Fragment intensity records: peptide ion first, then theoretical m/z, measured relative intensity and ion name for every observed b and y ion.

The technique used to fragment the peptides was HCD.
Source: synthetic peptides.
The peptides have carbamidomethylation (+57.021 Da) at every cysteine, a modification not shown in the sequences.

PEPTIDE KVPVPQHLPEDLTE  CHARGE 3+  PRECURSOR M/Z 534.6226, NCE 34
-----
> 148.060 100 y1
> 228.171 18 b2
> 249.108 49 y2
> 325.223 1 b3
> 362.192 1 y3
> 393.735 3 b7 2+
> 424.292 6 b4
> 450.277 3 b8 2+
> 498.803 1 b9 2+
> 563.324 3 b10 2+
> 620.838 30 b11 2+
> 649.403 2 b6
> 677.380 8 b12 2+
> 687.849 3 y12 2+
> 703.314 1 y6
> 727.904 2 b13 2+
> 737.383 4 y13 2+
> 786.462 2 b7
> 899.546 6 b8
> 1240.668 1 b11
-----

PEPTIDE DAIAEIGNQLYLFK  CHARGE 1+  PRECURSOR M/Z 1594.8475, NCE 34
-----
> 147.113 5 y1
> 187.071 5 b2
> 294.181 27 y2
> 300.155 33 b3
> 371.193 38 b4
> 407.265 17 y3
> 500.235 100 b5
> 570.329 46 y4
> 613.319 58 b6
> 670.341 17 b7
> 683.413 35 y5
> 784.384 22 b8
> 811.471 20 y6
> 912.442 72 b9
> 925.514 18 y7
> 982.536 52 y8
> 1025.526 42 b10
> 1095.620 15 y9
> 1188.589 13 b11
> 1224.662 8 y10
> 1295.699 10 y11
-----

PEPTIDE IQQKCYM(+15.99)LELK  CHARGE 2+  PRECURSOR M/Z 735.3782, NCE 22
-----
> 147.113 38 y1
> 242.150 100 b2
> 260.197 100 y2
> 370.208 59 b3
> 389.239 14 y3
> 498.303 21 b4
> 502.324 12 y4
> 605.783 77 b9 2+
> 614.807 97 y9 2+
> 649.359 13 y5
> 658.334 23 b5
> 662.325 24 b10 2+
> 678.836 52 y10 2+
> 812.422 18 y6
> 821.397 9 b6
> 968.433 15 b7
> 972.453 89 y7
> 1081.517 10 b8
> 1100.548 54 y8
> 1210.559 63 b9
> 1228.606 97 y9
> 1323.644 28 b10
-----

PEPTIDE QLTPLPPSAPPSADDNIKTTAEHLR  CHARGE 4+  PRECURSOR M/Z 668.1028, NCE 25
-----
> 175.119 7 y1
> 242.150 8 b2
> 343.198 9 b3
> 553.334 26 b5
> 556.616 5 y15 3+
> 588.967 100 y16 3+
> 649.347 7 y11 2+
> 706.359 42 y20 3+
> 827.437 12 y7
> 834.421 51 y15 2+
> 882.947 53 y16 2+
> 905.509 22 b9
> 918.466 11 y17 2+
> 961.982 7 y18 2+
> 1010.508 14 y19 2+
-----

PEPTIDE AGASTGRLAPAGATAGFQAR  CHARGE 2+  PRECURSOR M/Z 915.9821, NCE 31
-----
> 175.119 75 y1
> 200.103 8 b3
> 246.156 6 y2
> 559.291 5 y12 2+
> 578.305 10 y5
> 591.815 8 b14 2+
> 601.305 30 b7
> 649.342 9 y6
> 655.844 7 b16 2+
> 714.389 8 b8
> 722.394 6 y15 2+
> 750.389 10 y7
> 772.918 10 y16 2+
> 785.426 46 b9
> 878.448 15 y9
> 953.516 12 b11
> 1046.538 100 y11
> 1081.575 15 b13
> 1117.575 42 y12
> 1230.659 32 y13
> 1310.681 14 b16
> 1656.845 8 b19
-----

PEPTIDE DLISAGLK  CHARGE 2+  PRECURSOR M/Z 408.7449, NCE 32
-----
> 147.113 37 y1
> 229.118 32 b2
> 260.197 10 y2
> 317.218 29 y3
> 388.255 22 y4
> 475.287 88 y5
> 588.372 100 y6
-----

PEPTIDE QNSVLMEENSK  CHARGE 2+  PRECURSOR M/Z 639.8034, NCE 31
-----
> 147.113 5 y1
> 234.145 9 y2
> 243.109 15 b2
> 330.141 8 b3
> 348.188 16 y3
> 425.702 1 y7 2+
> 429.209 2 b4
> 477.230 20 y4
> 606.273 35 y5
> 737.313 72 y6
> 850.398 100 y7
> 949.466 22 y8
> 1036.498 32 y9
> 1132.494 1 b10
> 1150.541 6 y10
-----

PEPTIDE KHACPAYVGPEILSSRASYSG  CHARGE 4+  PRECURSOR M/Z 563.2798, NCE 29
-----
> 163.071 57 y2
> 297.644 5 b5 2+
> 326.135 5 y3
> 333.163 14 b6 2+
> 337.198 4 b3
> 414.695 21 b7 2+
> 464.229 24 b8 2+
> 464.230 24 y9 2+
> 492.740 26 b9 2+
> 497.229 10 b4
> 520.772 4 y10 2+
> 541.266 13 b10 2+
> 605.787 100 b11 2+
> 640.305 8 y6
> 642.328 4 b18 3+
> 662.329 53 b12 2+
> 662.331 53 y13 2+
> 665.319 15 b6
> 718.871 8 b13 2+
> 727.337 22 y7
> 793.396 13 y15 2+
> 814.369 96 y8
> 828.382 28 b7
> 927.451 58 b8
> 927.453 58 y9
> 962.989 18 b18 2+
> 984.472 21 b9
> 1040.537 5 y10
> 1210.567 9 b11
-----

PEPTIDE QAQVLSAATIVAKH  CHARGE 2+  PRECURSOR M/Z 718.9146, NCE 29
-----
> 156.077 100 y1
> 200.103 26 b2
> 284.172 19 y2
> 328.162 60 b3
> 355.209 30 y3
> 427.230 32 b4
> 449.261 2 y9 2+
> 454.277 24 y4
> 505.803 7 y10 2+
> 540.314 12 b5
> 555.338 3 y11 2+
> 567.361 9 y5
> 619.367 17 y12 2+
> 641.380 18 b13 2+
> 654.885 6 y13 2+
> 668.409 16 y6
> 698.383 2 b7
> 739.446 28 y7
> 769.420 5 b8
> 810.483 31 y8
> 870.468 2 b9
> 897.515 96 y9
> 1010.599 82 y10
> 1109.668 33 y11
> 1153.658 3 b12
> 1237.726 15 y12
> 1281.753 6 b13
> 1308.763 3 y13
-----

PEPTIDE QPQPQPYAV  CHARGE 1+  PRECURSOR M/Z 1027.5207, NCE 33
-----
> 226.119 99 b2
> 352.187 9 y3
> 354.177 34 b3
> 449.239 100 y4
> 451.230 33 b4
> 674.351 14 y6
-----